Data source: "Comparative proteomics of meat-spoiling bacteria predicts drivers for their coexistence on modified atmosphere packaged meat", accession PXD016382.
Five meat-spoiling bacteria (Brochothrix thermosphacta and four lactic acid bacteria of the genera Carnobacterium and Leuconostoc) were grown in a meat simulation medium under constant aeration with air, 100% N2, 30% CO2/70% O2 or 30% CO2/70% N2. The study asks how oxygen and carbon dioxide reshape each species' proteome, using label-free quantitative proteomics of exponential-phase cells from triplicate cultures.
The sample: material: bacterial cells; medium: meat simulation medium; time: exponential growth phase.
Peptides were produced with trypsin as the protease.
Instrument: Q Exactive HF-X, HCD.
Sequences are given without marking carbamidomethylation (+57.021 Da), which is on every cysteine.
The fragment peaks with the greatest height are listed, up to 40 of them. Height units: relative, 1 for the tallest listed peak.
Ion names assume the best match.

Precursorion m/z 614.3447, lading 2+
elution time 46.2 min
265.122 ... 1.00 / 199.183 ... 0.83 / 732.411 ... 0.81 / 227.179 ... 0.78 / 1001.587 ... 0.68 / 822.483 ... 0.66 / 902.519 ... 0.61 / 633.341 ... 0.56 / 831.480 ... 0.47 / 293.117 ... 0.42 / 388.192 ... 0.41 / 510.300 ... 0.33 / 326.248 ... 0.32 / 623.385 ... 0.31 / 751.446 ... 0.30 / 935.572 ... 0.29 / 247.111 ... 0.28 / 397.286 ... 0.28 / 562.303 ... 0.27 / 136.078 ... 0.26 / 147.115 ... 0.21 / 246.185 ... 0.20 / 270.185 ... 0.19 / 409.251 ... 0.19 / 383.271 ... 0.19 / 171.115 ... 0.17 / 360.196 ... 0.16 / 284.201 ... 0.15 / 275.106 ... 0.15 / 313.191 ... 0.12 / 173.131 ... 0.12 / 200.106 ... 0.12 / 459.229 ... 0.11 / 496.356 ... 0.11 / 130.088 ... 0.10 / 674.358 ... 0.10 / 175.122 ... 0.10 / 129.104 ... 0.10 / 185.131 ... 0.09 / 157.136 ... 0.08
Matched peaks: 147.115 [y1 +K] | 246.185 [y2 +V] | 409.251 [y3 +Y] | 510.300 [y4 +T] | 623.385 [y5 +I] | 751.446 [y6 +Q] | 822.483 [y7 +A] | 935.572 [y8 +L] | 293.117 [b2 +EY] | 129.104 [y1-18] | 130.088 [y1-17] | 275.106 [b2-18] | 388.192 [b3-18] | 459.229 [b4-18] | 265.122 [a2] | 313.191 [int. LAQ] | 136.078 [immonium Y]
Possible peptides:
1. EYLAQITYVK [99%]
Precursor error: +16.4 ppm
Species: Brochothrix thermosphacta
Neutral mass: 1226.675 Da
Probably mixed in: IIVAVVASNVSR/2 at m/z 614.38, with 175.122 [y1] | 227.179 [b2] | 326.248 [b3] | 397.286 [b4] | 496.356 [b5] | 562.303 [y5] | 633.341 [y6] | 732.411 [y7] | 831.480 [y8] | 902.519 [y9] | 1001.587 [y10]